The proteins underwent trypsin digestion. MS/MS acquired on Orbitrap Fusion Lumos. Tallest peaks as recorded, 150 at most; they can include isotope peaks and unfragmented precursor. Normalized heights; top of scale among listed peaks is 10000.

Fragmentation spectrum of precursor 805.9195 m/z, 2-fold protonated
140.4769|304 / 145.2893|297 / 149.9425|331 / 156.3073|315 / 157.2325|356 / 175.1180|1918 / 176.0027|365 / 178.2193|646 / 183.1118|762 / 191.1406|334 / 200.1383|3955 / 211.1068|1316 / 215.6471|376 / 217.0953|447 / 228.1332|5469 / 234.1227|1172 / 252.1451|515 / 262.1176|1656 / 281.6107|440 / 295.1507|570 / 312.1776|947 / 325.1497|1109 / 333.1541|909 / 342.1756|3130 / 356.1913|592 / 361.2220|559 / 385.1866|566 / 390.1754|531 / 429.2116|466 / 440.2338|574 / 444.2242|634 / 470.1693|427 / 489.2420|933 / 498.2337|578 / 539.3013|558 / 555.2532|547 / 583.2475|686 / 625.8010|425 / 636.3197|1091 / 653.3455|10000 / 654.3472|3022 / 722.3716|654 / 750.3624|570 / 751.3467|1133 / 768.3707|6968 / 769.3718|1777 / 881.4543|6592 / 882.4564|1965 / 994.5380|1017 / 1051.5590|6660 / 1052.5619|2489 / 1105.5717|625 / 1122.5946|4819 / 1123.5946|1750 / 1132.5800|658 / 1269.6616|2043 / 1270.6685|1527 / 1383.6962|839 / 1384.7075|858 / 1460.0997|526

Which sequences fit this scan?
NLNFAGIIN[Deamidated]NVQHR 0.99

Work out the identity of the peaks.
y1: 175.1180
a2: 200.1383
b2-NH3: 211.1068
b2: 228.1332
NF-CO internal: 234.1227
NF internal: 262.1176
y2-NH3: 295.1507
y2: 312.1776
b3-NH3: 325.1497
NFA internal: 333.1541
b3: 342.1756
NFAG internal: 390.1754
y3: 440.2338
b4: 489.2420
y4: 539.3013
y5-NH3: 636.3197
y5: 653.3455
y5 isotope: 654.3472
y6-NH3: 751.3467
y6: 768.3707
y6 isotope: 769.3718
y7: 881.4543
y7 isotope: 882.4564
y8: 994.5380
y9: 1051.5590
y9 isotope: 1052.5619
y10-NH3: 1105.5717
y10: 1122.5946
y10 isotope: 1123.5946
y11: 1269.6616
y11 isotope: 1270.6685
y12: 1383.6962
y12 isotope: 1384.7075